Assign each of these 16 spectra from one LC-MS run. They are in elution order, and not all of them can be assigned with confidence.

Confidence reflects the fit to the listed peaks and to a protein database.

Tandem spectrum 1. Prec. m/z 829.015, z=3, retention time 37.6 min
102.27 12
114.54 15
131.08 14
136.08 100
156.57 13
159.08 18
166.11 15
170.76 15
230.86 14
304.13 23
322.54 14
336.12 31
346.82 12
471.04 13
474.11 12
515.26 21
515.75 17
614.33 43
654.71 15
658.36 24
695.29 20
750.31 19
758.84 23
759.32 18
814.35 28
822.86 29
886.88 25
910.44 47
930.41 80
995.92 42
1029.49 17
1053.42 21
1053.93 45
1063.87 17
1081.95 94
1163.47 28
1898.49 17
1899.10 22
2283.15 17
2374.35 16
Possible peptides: {"GTYGDMSQQQDEDGAQDTPERR as its M+1 isotope": "90%"}
Calculated mass: 2483.0255 Da
Protein match: C2 domain-containing protein (AXG93_1860s1400, A0A176VER7)
Protein's organism: Marchantia polymorpha
Matched peaks: {"a2": 131.08, "Y immonium": 136.08, "b2": 159.08, "y2++": 166.11, "b3-H2O": 304.13, "YGD internal": 336.12, "y9++": 515.26, "y5": 658.36, "y13-NH3++": 750.31, "y13++": 758.84, "y14-NH3++": 814.35, "y14++": 822.86, "y15++": 886.88, "y16++": 930.41, "y17++": 995.92, "y9": 1029.49, "y18++": 1053.42, "y18++ iso1": 1053.93, "y19++": 1081.95, "y20++": 1163.47}

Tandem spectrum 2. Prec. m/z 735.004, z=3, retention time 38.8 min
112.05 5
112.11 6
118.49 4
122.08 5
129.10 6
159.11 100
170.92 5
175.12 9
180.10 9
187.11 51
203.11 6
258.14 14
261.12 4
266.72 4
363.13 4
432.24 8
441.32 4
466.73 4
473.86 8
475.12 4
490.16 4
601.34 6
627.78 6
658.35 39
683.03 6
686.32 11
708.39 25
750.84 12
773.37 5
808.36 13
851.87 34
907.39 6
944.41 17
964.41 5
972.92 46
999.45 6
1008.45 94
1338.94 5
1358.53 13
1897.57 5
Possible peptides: {"SVAGGQSDESREPEDGPSLER as its M+1 isotope": "99%"}
Calculated mass: 2200.9832 Da
Matched peaks: {"a2": 159.11, "y1": 175.12, "b2": 187.11, "b3": 258.14, "y5": 601.34, "y6": 658.35, "y12++": 686.32, "y13++": 750.84, "y7": 773.37, "y14++": 808.36, "y15++": 851.87, "y16-NH3++": 907.39, "y17++": 944.41, "y18-NH3++": 964.41, "y18++": 972.92, "y19-H2O++": 999.45, "y19++": 1008.45}

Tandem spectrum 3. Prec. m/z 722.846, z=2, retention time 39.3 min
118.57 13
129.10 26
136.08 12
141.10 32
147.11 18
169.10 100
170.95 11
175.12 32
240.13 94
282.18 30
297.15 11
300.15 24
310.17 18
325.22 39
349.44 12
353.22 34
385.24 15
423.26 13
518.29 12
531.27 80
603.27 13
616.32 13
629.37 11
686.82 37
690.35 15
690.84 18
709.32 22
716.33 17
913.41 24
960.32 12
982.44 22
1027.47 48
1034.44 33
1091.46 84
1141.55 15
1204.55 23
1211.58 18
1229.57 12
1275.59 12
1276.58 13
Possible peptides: {"APALGGGGM(ox)GQPGAMR as its M+1 isotope": "90%"}
Calculated mass: 1442.6759 Da
Matched peaks: {"a2": 141.10, "b2": 169.10, "y1": 175.12, "b3": 240.13, "PAL internal": 282.18, "a4": 325.22, "b4": 353.22, "y5": 531.27, "y15++": 686.82, "p-CH4SO++": 690.35, "b11": 913.41, "y12-CH4SO": 1027.47, "y11": 1034.44, "y12": 1091.46, "y13": 1204.55, "y14": 1275.59}

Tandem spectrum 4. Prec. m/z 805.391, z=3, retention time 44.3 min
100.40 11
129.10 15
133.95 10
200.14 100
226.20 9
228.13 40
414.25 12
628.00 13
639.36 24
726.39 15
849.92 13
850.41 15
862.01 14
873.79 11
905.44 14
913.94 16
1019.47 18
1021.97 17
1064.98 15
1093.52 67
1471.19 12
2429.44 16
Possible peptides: {"NLGSSQQDASLEAKEESPQPAAR as its M+1 isotope": "90%"}
Calculated mass: 2412.1517 Da
Matched peaks: {"a2": 200.14, "b2": 228.13, "y4": 414.25, "y6": 639.36, "y7": 726.39, "y16++": 849.92, "y17-NH3++": 905.44, "y17++": 913.94, "y21++": 1093.52}

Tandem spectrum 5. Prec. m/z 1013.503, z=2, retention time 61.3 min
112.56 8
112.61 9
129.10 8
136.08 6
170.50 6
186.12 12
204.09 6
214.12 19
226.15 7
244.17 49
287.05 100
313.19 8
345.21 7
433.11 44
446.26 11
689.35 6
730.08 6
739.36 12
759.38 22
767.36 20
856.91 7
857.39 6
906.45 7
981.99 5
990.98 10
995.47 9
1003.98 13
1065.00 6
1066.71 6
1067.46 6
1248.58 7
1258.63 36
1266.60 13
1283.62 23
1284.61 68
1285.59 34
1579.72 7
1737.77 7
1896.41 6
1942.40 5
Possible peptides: {"NVVTTDHPMASLPTDTTPK as its M+1 isotope": "90%"}
Calculated mass: 2023.9885 Da
Matched peaks: {"y1-H2O": 129.10, "a2": 186.12, "b2": 214.12, "y2-H2O": 226.15, "y2": 244.17, "b3": 313.19, "y3": 345.21, "y4": 446.26, "y13-H2O++": 689.35, "y7": 759.38, "b7": 767.36, "y16++": 856.91, "y17++": 906.45, "b9": 995.47, "p-H2O++": 1003.98, "b12-H2O": 1248.58, "y12": 1258.63, "b12": 1266.60, "b15": 1579.72}

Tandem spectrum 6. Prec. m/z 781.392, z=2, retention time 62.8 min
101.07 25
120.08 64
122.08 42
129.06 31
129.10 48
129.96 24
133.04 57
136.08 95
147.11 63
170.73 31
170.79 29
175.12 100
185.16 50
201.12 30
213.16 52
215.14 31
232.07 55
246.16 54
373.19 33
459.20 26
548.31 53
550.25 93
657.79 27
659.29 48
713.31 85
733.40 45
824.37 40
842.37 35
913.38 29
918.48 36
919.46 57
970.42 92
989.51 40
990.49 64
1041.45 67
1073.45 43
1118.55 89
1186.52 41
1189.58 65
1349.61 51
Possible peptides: {"LVC(cam)AQAAN(deam)ANPLYR": "80%", "LVC(cam)AQ(deam)AANANPLYR": "15%"}
Matched peaks for the first candidate: {"Q immonium": 101.07, "C(cam) immonium": 133.04, "Y immonium": 136.08, "y1": 175.12, "a2": 185.16, "b2": 213.16, "b3": 373.19, "y4": 548.31, "y6": 733.40, "y8": 919.46, "y9": 990.49, "y10": 1118.55, "y11": 1189.58, "y12": 1349.61}

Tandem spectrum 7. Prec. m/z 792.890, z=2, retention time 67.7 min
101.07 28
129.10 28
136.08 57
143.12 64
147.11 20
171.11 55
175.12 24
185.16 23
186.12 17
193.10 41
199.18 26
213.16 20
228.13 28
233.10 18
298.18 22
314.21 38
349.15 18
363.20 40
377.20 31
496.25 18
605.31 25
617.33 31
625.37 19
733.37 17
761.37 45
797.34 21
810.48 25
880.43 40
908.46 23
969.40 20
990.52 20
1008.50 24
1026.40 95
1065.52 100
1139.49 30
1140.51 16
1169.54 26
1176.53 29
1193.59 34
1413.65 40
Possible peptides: {"AVGYQGQFQDLTEK as its M+1 isotope": "99%"}
Calculated mass: 1582.7627 Da
Matched peaks: {"Q immonium": 101.07, "y1-H2O": 129.10, "Y immonium": 136.08, "a2": 143.12, "y1": 147.11, "b2": 171.11, "b3": 228.13, "GYQ internal": 349.15, "y3": 377.20, "y8-NH3++": 496.25, "y5": 605.31, "y6": 733.37, "y7": 880.43, "y8": 1008.50, "y9": 1065.52, "y10-NH3": 1176.53, "y10": 1193.59, "y12": 1413.65}

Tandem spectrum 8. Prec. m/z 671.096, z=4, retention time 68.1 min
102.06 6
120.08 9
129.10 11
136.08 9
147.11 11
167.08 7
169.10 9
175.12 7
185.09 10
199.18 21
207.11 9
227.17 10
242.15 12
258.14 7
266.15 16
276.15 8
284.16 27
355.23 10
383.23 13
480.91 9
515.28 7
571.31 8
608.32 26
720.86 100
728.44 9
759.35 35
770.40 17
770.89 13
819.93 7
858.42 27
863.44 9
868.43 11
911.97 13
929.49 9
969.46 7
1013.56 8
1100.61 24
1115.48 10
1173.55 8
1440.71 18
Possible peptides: {"ASEKVDEVPSVVPAVDEPKEAVEEK as its M+1 isotope": "90%"}
Calculated mass: 2679.3491 Da
Protein match: Uncharacterized protein (AXG93_3751s1060, A0A176W0X1)
Protein's organism: Marchantia polymorpha
Matched peaks: {"E immonium": 102.06, "y1-H2O": 129.10, "y1": 147.11, "PS-H2O internal": 167.08, "PA internal": 169.10, "PS internal": 185.09, "b5++": 258.14, "VPS-H2O internal": 266.15, "y2": 276.15, "VPS internal": 284.16, "y13+++": 480.91, "b5": 515.28, "y17+++": 608.32, "y13++": 720.86, "b7": 759.35, "y14++": 770.40, "y15++": 819.93, "b8": 858.42, "y16++": 863.44, "y17++": 911.97, "y8": 929.49, "y10": 1173.55, "y13": 1440.71}

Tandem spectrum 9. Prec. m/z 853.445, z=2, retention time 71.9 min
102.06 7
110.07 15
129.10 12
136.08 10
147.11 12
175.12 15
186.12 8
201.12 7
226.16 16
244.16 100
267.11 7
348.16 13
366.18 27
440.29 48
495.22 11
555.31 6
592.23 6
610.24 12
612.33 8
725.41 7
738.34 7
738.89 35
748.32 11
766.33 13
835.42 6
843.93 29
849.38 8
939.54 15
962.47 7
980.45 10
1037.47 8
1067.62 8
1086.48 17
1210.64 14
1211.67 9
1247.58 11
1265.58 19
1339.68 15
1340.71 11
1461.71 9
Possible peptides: {"EVHEDGVTLLGDPVPK as its M+1 isotope": "99%"}
Calculated mass: 1703.8730 Da
Protein match: Cytochrome P450 (AXG93_793s1060, A0A176W385)
Protein's organism: Marchantia polymorpha
Matched peaks: {"a1": 102.06, "H immonium": 110.07, "y1-H2O": 129.10, "y1": 147.11, "a2": 201.12, "y2-H2O": 226.16, "y2": 244.16, "b3-H2O": 348.16, "b3": 366.18, "y4": 440.29, "b4": 495.22, "y5": 555.31, "b5-H2O": 592.23, "b5": 610.24, "y6": 612.33, "y7": 725.41, "a7": 738.34, "y14++": 738.89, "b7-H2O": 748.32, "b7": 766.33, "p-H2O++": 843.93, "b8-H2O": 849.38, "y9": 939.54, "b9-H2O": 962.47, "b9": 980.45, "y12": 1210.64, "b12-H2O": 1247.58, "b12": 1265.58, "y13": 1339.68, "b14": 1461.71}

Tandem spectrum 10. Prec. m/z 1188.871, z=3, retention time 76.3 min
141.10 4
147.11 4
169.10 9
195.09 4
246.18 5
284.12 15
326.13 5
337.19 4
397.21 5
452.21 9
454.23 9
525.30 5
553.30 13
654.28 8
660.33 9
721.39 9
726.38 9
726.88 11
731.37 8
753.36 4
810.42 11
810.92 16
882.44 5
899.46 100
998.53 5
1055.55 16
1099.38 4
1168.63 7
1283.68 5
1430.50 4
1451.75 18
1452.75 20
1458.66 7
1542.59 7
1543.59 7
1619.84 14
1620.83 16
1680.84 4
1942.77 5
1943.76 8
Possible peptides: {"GHMWNEDNDSENLSQGGAPAPADLGVPAAGNQDVK as its M+3 isotope": "65%", "GHMWNEDNDSEN(deam)LSQGGAPAPADLGVPAAGNQDVK as its M+2 isotope": "20%"}
Matched peaks for the first candidate: {"AP-CO internal": 141.10, "y1": 147.11, "AP internal": 169.10, "b2": 195.09, "y2": 246.18, "PAD internal": 284.12, "b3": 326.13, "APAP internal": 337.19, "PADL internal": 397.21, "PAPAD internal": 452.21, "PADLG internal": 454.23, "PADLGV internal": 553.30, "y6": 660.33, "y15++": 726.38, "y15++ iso1": 726.88, "y7": 731.37, "y17++": 810.42, "y17++ iso1": 810.92, "y9": 899.46, "y10": 998.53, "y11": 1055.55, "b9": 1099.38, "y12": 1168.63, "y15": 1451.75, "y15 iso1": 1452.75, "b13": 1542.59, "b13 iso1": 1543.59, "y17": 1619.84, "y17 iso1": 1620.83, "b18": 1942.77}

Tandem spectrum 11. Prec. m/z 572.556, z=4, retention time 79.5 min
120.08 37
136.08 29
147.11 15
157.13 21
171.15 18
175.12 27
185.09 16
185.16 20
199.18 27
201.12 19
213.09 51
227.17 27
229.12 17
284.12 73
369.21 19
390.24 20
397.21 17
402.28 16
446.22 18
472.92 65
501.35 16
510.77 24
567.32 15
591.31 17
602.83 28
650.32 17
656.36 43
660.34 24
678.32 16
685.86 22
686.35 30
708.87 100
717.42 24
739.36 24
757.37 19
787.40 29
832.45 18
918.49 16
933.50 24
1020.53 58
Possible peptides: {"VEETLGGAIPDALSTDSEVVKR as its M+1 isotope": "90%"}
Calculated mass: 2285.1751 Da
Protein match: Endoplasmin homolog (AXG93_4324s1130, A0A176VZX9)
Protein's organism: Marchantia polymorpha
Matched peaks: {"y1": 175.12, "PD-CO internal": 185.09, "a2": 201.12, "PD internal": 213.09, "b2": 229.12, "PDA internal": 284.12, "AIPD internal": 397.21, "y3": 402.28, "y13+++": 472.92, "y4": 501.35, "y9++": 510.77, "y10++": 567.32, "y11++": 602.83, "y12++": 660.34, "y13++": 708.87, "y6": 717.42, "b8-H2O": 739.36, "b8": 757.37, "y7": 832.45, "y8": 933.50, "y9": 1020.53}

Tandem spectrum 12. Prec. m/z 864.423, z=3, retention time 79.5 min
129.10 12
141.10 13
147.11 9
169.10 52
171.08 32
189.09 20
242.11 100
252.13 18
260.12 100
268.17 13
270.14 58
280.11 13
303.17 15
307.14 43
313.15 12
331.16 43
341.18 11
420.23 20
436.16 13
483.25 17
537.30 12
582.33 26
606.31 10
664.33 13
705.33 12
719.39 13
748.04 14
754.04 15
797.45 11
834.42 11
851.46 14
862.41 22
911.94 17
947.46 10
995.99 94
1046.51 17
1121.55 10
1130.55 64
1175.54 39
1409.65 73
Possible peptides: {"TSAAPATPAVGSAVPHPEDDIWIC(cam)K as its M+1 isotope": "99%"}
Calculated mass: 2589.2533 Da
Matched peaks: {"y1-H2O": 129.10, "AP-CO internal": 141.10, "y1": 147.11, "AP internal": 169.10, "b2-H2O": 171.08, "b2": 189.09, "b3-H2O": 242.11, "PAT-H2O internal": 252.13, "b3": 260.12, "PAV internal": 268.17, "PAT internal": 270.14, "a4": 303.17, "y2": 307.14, "b4-H2O": 313.15, "b4": 331.16, "APAT internal": 341.18, "y3": 420.23, "PAVGSA internal": 483.25, "PATPAV internal": 537.30, "y4": 606.31, "y11++": 705.33, "y5": 719.39, "y6": 834.42, "y15++": 862.41, "y16++": 911.94, "y17++": 947.46, "y18++": 995.99, "y19++": 1046.51, "y21-H2O++": 1121.55, "y21++": 1130.55, "y9": 1175.54, "y11": 1409.65}

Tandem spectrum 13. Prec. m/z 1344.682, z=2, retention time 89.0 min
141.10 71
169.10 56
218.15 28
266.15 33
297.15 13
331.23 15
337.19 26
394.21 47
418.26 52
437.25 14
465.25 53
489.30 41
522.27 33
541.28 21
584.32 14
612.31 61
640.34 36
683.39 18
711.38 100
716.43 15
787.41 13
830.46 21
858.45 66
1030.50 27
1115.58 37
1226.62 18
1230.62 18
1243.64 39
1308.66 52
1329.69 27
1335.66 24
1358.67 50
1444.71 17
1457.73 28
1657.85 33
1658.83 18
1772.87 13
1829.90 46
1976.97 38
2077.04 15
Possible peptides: {"APPAQFVFGDSLVDQGNNNNLASLAK as its M+1 isotope": "99%"}
Calculated mass: 2686.3351 Da
Protein match: Uncharacterized protein (MARPO_0108s0018, A0A2R6WCU2)
Protein's organism: Marchantia polymorpha
Matched peaks: {"a2": 141.10, "b2": 169.10, "y2": 218.15, "b3": 266.15, "PAQ internal": 297.15, "y3": 331.23, "b4": 337.19, "PPAQ internal": 394.21, "y4": 418.26, "a5": 437.25, "b5": 465.25, "y5": 489.30, "PPAQF internal": 541.28, "a6": 584.32, "b6": 612.31, "PPAQFV internal": 640.34, "a7": 683.39, "b7": 711.38, "y7": 716.43, "y8": 830.46, "b8": 858.45, "b10": 1030.50, "y11": 1115.58, "y12-NH3": 1226.62, "b12": 1230.62, "y12": 1243.64, "y25++": 1308.66, "b13": 1329.69, "p-NH3++": 1335.66, "y13": 1358.67, "b14": 1444.71, "y14": 1457.73, "y16": 1657.85, "y17": 1772.87, "y18": 1829.90, "y19": 1976.97}

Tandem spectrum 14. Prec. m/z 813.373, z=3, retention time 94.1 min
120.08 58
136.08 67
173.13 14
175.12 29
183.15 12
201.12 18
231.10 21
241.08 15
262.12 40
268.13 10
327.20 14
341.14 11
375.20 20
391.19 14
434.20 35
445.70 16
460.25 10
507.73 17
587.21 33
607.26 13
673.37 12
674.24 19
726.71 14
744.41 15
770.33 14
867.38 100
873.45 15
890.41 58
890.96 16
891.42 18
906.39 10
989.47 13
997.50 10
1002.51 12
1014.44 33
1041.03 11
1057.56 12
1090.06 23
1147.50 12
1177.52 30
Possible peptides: {"FNIVSPGADMDIYFPYTDTDR as its M+1 isotope": "99%"}
Calculated mass: 2436.0944 Da
Protein match: Sucrose synthase (MARPO_0122s0057, A0A2R6W9W3)
Protein's organism: Marchantia polymorpha
Matched peaks: {"F immonium": 120.08, "Y immonium": 136.08, "y1": 175.12, "b2": 262.12, "NIV internal": 327.20, "PGAD internal": 341.14, "b3": 375.20, "y3": 391.19, "y7++": 434.20, "y8++": 507.73, "PGADMD internal": 587.21, "y5": 607.26, "y6": 770.33, "y7": 867.38, "y8": 1014.44, "b11": 1147.50, "y9": 1177.52}

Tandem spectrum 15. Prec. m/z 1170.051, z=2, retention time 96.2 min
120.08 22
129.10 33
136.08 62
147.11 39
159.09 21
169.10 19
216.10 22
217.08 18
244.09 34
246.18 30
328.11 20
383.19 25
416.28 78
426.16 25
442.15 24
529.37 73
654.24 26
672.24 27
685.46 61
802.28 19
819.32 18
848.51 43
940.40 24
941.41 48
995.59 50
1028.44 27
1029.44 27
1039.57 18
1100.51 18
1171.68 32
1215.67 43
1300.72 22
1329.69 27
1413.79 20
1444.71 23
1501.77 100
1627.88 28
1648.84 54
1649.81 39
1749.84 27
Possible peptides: {"ENTDETFGDNGYFYGVLGLVK as its M+1 isotope": "99%"}
Calculated mass: 2337.0801 Da
Matched peaks: {"F immonium": 120.08, "y1-H2O": 129.10, "Y immonium": 136.08, "y1": 147.11, "a2": 216.10, "TD internal": 217.08, "b2": 244.09, "y2": 246.18, "b3-NH3": 328.11, "y4": 416.28, "b4-H2O": 442.15, "y5": 529.37, "b6-H2O": 672.24, "y7": 685.46, "b7-H2O": 819.32, "y8": 848.51, "y9": 995.59, "y11": 1215.67, "y14": 1501.77, "y15": 1648.84}

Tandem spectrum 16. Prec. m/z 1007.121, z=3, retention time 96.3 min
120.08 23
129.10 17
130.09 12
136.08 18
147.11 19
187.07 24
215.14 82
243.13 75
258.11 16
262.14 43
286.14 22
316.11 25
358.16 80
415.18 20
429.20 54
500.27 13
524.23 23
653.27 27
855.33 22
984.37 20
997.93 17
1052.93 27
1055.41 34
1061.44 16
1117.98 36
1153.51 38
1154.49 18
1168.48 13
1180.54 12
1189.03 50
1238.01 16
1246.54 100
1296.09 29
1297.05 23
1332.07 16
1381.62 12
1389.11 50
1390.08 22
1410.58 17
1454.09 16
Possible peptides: {"IEDAVDAAIQW(diox)LDHNQLAESDEFDDK": "80%"}
Matched peaks: {"F immonium": 120.08, "y1-H2O": 129.10, "y1-NH3": 130.09, "y1": 147.11, "DA internal": 187.07, "a2": 215.14, "b2": 243.13, "DAA internal": 258.11, "y2": 262.14, "DAV internal": 286.14, "EDA internal": 316.11, "b3": 358.16, "EDAV internal": 415.18, "b4": 429.20, "y4": 524.23, "y5": 653.27, "y7": 855.33, "y8": 984.37, "y17-NH3++": 1052.93, "y9": 1055.41, "y17++": 1061.44, "y18++": 1117.98, "y19++": 1153.51, "y10": 1168.48, "y20++": 1189.03, "y21-NH3++": 1238.01, "y21++": 1246.54, "y22++": 1296.09, "y24++": 1389.11, "y12": 1410.58}

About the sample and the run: Sampled organism(s): Marchantia polymorpha. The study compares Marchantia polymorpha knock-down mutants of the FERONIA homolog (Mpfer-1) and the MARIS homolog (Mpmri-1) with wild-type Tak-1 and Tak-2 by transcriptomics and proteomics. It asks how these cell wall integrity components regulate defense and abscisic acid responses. Sample conditions: run type: fraction series; material: thallus with rhizoids; pooled conditions: Tak-1, Tak-2, Mpfer-1, Mpmri-1; extract: strong cation exchange fractionation; fraction: SCX fraction 6. Digestion enzyme: trypsin. Instrument: Q Exactive Plus; fragmentation: HCD.